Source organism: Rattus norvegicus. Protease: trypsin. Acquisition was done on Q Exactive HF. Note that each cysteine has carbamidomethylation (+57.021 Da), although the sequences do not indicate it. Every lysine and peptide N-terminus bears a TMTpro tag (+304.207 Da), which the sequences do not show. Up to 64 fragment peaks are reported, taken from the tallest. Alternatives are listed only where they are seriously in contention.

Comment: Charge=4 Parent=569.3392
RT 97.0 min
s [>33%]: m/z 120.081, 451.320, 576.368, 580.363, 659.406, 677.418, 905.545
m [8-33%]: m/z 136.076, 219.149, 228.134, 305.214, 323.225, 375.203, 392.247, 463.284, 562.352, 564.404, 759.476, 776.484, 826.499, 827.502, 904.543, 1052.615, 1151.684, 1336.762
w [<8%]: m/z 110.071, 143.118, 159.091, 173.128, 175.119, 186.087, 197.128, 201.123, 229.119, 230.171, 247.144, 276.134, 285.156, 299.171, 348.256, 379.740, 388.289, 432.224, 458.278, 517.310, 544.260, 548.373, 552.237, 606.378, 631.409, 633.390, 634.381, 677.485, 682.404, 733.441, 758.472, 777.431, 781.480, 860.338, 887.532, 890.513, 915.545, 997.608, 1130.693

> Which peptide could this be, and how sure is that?
SALTVQFVQGIFVEK (confidence 0.99)

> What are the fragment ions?
b_4+ at 677.418, y_2+ at 580.363, imm(F) at 120.081, y_1+ at 451.320, b_4-H2O+ at 659.406, b_3+ at 576.368, b_2+ at 463.284, y_2-H2O+ at 562.352, b_5+ at 776.484, FV-CO internal at 219.149, cleaved tag at 305.214, VQ internal at 228.134, y_4+ at 826.499, b_1+ at 392.247, b_6+ at 904.543, VQF internal at 375.203, VQG internal at 285.156, QGI internal at 299.171, QG internal at 186.087, TV internal at 201.123, QF internal at 276.134, FV internal at 247.144, a_3+ at 548.373, FVQG internal at 432.224, TV-CO internal at 173.128, b_5-H2O+ at 758.472, VE internal at 229.119

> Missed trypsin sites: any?
Count: 0.